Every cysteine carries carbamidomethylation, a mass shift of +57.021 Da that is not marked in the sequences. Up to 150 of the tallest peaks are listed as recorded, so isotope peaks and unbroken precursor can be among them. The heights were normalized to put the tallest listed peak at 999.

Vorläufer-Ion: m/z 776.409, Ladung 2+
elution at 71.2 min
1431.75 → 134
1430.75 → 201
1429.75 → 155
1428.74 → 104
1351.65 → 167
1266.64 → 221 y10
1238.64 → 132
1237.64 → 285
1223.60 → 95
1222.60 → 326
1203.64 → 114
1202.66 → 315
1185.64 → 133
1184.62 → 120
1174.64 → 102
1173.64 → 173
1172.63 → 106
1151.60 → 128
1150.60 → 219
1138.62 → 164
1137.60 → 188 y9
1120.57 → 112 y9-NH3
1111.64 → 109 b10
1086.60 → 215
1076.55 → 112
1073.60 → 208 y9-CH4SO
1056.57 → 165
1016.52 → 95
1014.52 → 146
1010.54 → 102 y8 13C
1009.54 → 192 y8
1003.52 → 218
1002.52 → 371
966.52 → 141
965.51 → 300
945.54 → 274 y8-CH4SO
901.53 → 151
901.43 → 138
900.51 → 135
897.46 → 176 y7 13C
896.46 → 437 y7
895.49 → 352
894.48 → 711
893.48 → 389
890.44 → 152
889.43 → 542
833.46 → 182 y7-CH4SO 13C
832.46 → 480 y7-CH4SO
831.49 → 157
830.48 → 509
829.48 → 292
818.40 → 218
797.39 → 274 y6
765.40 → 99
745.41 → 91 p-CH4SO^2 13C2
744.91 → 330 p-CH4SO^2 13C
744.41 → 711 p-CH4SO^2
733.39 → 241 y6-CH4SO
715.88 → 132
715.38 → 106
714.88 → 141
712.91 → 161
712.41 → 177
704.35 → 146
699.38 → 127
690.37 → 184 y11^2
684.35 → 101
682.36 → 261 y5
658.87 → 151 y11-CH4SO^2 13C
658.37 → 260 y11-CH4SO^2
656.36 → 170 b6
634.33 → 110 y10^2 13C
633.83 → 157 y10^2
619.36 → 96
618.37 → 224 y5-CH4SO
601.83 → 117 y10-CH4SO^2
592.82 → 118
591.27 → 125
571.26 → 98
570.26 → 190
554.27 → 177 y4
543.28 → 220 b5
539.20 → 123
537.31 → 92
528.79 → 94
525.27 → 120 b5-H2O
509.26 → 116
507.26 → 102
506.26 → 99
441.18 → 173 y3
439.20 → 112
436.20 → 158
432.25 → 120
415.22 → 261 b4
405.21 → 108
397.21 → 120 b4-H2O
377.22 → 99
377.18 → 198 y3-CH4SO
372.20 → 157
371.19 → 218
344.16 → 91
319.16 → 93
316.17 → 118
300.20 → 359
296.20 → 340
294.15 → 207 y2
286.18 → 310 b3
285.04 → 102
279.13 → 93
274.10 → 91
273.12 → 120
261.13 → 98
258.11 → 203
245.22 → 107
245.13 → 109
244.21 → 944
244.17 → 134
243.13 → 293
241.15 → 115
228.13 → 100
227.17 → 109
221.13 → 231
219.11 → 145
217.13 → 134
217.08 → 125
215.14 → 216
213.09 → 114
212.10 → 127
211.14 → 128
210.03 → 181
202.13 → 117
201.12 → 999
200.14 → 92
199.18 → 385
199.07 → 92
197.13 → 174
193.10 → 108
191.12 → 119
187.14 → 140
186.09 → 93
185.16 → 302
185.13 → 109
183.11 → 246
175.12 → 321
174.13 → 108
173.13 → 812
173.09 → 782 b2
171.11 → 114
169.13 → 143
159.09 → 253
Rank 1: TAIEQIVDKLM[Oxidation]M[Oxidation]K
P(correct): 99%
Bond coverage: 10 of 12
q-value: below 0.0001
Organism: Entamoeba histolytica
Precursor neutral mass: 1550.803 Da
Residues the ladder does not order: T1-A2, M12-K13

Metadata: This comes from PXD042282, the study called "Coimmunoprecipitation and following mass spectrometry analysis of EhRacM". The sample was sourced from Entamoeba histolytica HM-1:IMSS. Experimental condition: strain: HM-1:IMSS; material: trophozoites; genotype: HA-EhRacM overexpression; treatment: DSP crosslinking; medium: BIS medium; extract: anti-HA co-immunoprecipitation eluate. Proteins were digested with trypsin. Run on Orbitrap Fusion Lumos.